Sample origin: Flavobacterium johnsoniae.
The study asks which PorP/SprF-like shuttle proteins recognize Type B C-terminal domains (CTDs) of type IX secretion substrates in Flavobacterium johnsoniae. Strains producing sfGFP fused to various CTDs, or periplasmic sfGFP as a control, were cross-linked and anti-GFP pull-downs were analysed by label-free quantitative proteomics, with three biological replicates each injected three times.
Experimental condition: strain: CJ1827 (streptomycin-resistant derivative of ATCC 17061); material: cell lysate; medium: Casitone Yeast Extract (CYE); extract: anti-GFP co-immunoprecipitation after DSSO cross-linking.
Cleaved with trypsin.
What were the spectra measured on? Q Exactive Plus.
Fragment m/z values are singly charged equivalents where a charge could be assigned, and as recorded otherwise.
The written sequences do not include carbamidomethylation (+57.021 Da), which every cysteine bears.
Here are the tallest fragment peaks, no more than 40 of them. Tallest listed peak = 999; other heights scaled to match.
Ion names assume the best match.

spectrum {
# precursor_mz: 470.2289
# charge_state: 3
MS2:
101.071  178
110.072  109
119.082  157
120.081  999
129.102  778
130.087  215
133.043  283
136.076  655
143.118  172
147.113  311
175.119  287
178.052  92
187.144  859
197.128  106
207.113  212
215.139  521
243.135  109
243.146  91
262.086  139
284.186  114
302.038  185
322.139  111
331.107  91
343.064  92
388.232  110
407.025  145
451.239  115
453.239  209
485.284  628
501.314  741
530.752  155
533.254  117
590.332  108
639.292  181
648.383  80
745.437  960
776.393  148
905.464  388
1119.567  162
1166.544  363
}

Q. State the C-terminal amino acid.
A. R, arginine.

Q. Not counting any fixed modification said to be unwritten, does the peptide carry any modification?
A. Nope.

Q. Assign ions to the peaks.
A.
175.12  y1
501.31  y4
648.38  y5
745.44  y6
905.46  y7
453.24  y7^2
533.25  y8^2
1166.54  y9
243.14  b2
639.29  y10-18^2
215.14  a2
262.09  internal TC
120.08  immonium F
133.04  immonium C(cam)

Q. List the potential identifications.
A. LETCCPFPTKR
Assignment confidence: 0.99

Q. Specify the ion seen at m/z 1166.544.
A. The signal at m/z 1166.544 is annotated y9: the last 9 residues (TCCPFPTKR), charge 1+.

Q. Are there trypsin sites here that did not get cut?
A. 1: after K10.

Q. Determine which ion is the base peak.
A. At m/z 120.081: immonium F, corresponding to the immonium ion of phenylalanine.

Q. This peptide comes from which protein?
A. 2-dehydro-3-deoxyphosphooctonate aldolase (SAMN05444388_10464, A0A1M5M7V9), residues 95 to 105 (other genes whose proteins hold it: 1).